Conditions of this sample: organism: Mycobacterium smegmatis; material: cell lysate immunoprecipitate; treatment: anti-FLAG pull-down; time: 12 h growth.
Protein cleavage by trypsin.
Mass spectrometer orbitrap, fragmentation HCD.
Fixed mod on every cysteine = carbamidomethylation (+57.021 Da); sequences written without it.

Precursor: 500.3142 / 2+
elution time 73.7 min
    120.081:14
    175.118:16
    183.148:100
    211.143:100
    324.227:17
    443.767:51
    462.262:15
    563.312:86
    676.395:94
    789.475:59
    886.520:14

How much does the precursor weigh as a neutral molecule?
Subtract 1.00728 from the m/z and multiply the result by 2: 998.614 Da.

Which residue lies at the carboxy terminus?
R = arginine.

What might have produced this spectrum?
LPLLTSLSR
ID confidence: 99%
Close rivals: none close

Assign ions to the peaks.
175.118 y(1); 462.262 y(4); 563.312 y(5); 676.395 y(6); 789.475 y(7); 443.767 y(8) 2+; 211.143 b(2); 324.227 b(3); 183.148 a(2)

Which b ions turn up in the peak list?
b2 and b3.

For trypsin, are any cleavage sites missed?
No, none.

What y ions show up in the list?
y1, y4, y5, y6, y7 and y8.

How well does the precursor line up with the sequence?
That is an error of +1.4 ppm, since the calculated m/z is 500.3135.